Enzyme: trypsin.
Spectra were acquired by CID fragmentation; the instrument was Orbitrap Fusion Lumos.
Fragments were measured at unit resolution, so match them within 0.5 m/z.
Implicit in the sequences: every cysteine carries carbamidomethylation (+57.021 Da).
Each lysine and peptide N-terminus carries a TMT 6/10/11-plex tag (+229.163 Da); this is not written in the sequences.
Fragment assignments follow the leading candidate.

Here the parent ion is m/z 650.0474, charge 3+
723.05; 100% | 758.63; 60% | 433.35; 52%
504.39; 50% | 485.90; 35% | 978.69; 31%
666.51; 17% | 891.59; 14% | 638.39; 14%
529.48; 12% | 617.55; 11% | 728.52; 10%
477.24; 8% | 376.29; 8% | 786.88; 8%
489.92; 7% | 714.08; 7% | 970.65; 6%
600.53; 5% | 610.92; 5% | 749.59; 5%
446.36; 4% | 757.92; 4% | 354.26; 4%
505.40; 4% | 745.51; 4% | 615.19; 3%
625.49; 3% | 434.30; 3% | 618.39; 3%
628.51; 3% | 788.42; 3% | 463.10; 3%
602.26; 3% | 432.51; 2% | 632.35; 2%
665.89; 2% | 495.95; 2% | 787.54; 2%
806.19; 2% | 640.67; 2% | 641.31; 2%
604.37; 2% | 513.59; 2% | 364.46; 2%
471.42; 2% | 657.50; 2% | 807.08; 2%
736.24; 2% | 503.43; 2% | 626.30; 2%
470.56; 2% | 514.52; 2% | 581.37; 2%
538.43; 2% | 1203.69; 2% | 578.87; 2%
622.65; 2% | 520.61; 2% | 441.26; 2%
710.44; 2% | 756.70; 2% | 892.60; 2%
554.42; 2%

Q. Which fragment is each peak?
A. 376.29 -> y1 | 433.35 -> y2 | 434.30 -> y2 isotope | 485.90 -> y7^2+ | 489.92 -> b7^2+ | 504.39 -> y3 | 505.40 -> y3 isotope | 529.48 -> y8^2+ or b3 | 610.92 -> y9^2+ | 617.55 -> y4 | 618.39 -> y4 isotope | 657.50 -> b10-H2O^2+ | 666.51 -> b10^2+ | 714.08 -> b11-H2O^2+ | 723.05 -> b11^2+ | 728.52 -> b5 | 745.51 -> y5 | 749.59 -> b12-H2O^2+ | 758.63 -> b12^2+ | 891.59 -> b6 | 892.60 -> b6 isotope | 970.65 -> y7 | 978.69 -> b7 | 1203.69 -> b9

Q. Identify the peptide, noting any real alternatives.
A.
1. SVLAQYSPQQLAGK (0.99)

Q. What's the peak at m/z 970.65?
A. That peak, m/z 970.65, is y7: the last 7 residues (PQQLAGK), charge 1+.

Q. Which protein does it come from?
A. Hydroxymethylglutaryl-CoA synthase, cytoplasmic (HMGCS1, Q01581), residues 355 to 368.

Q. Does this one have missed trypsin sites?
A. No missed sites.